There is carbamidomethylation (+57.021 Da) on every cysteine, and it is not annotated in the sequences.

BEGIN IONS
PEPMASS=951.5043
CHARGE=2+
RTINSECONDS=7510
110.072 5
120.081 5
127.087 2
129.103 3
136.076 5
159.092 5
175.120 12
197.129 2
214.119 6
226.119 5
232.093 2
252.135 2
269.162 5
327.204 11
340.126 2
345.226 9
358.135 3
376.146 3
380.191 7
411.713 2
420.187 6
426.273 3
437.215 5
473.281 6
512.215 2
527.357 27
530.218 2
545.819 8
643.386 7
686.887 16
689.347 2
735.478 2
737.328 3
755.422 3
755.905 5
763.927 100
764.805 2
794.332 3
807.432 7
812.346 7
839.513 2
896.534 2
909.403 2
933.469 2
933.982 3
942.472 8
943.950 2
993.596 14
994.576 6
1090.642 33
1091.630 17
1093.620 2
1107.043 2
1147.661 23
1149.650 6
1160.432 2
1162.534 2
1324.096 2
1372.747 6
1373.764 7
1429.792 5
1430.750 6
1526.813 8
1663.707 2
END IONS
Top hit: GSSGSPGPQGPPGPVGLQGLR - 99%
Elemental formula: C81H132N26O27; Calculated monoisotopic mass: 1900.9755 Da; Precursor mass error: +9.7 ppm; Intensity explained: 67%; Species: Homo sapiens
Peaks accounted for:
mz,ion
175.120,y1
197.129,int. PV
226.119,int. PQ
232.093,b3
252.135,int. PGP
345.226,y3
358.135,b5-H2O
376.146,b5
380.191,int. PGPQ
437.215,int. PGPQG
473.281,y4
512.215,b7-H2O
530.218,b7
545.819,y11++
643.386,y6
686.887,y14++
737.328,b9-H2O
755.422,y16-NH3++
763.927,y16++
794.332,b10-H2O
807.432,y17++
812.346,b10
839.513,y8
896.534,y9
909.403,b11
942.472,precursor-H2O++
993.596,y10
1090.642,y11
1147.661,y12
1372.747,y14
1429.792,y15
1526.813,y16

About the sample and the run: The sample was taken from Homo sapiens. Experimental condition: material: cell line; clinical group: cervical cancer; strain: ME180C13. Protease: trypsin. Fragmentation technique: HCD.